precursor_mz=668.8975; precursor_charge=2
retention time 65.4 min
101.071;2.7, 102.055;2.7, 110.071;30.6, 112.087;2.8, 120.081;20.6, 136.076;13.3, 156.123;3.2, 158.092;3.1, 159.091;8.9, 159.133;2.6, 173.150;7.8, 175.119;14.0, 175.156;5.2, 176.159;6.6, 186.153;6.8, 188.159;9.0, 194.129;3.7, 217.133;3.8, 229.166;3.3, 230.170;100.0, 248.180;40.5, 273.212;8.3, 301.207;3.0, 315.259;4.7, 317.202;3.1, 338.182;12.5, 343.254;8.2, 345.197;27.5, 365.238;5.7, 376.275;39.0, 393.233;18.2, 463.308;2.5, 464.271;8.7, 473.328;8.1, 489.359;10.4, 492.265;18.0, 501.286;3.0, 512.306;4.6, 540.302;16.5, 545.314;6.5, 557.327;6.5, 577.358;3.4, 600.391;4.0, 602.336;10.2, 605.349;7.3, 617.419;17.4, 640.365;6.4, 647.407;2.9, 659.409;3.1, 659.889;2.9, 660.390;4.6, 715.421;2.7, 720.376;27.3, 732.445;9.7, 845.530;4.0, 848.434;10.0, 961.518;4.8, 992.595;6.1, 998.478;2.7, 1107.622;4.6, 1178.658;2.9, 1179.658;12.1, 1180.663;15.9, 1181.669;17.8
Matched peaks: 101.071 -> Imm-Q; 120.081 -> Imm-F; 230.170 -> intact tag; 317.202 -> a_1+; 345.197 -> b_1+; 376.275 -> y_1+; 464.271 -> a_2+; 489.359 -> y_2+; 492.265 -> b_2+; 577.358 -> a_3+; 600.391 -> y_3-NH3+; 605.349 -> b_3+; 617.419 -> y_3+; 659.889 -> parent-H2O++; 660.390 -> parent-NH3++; 715.421 -> y_4-NH3+; 720.376 -> b_4+; 732.445 -> y_4+; 845.530 -> y_5+; 848.434 -> b_5+; 961.518 -> b_6+; 992.595 -> y_6+
Candidates, best first:
- (tmt)-DFIDQLK(tmt), 99%
Elemental formula: C56[13C]8H103N11[15N]2O17 | Calculated monoisotopic mass: 1335.7804 Da | Precursor error: +0.0 ppm | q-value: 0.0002 | Protein: Collagen type VI alpha 1 chain (COL6A1, A0A669E637) | Neutral mass: 1335.780 Da

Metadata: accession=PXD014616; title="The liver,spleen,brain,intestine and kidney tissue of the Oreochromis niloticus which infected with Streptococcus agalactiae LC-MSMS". Sample: Oreochromis niloticus niloticus. Digested with trypsin. Instrument and fragmentation method: Q Exactive, HCD.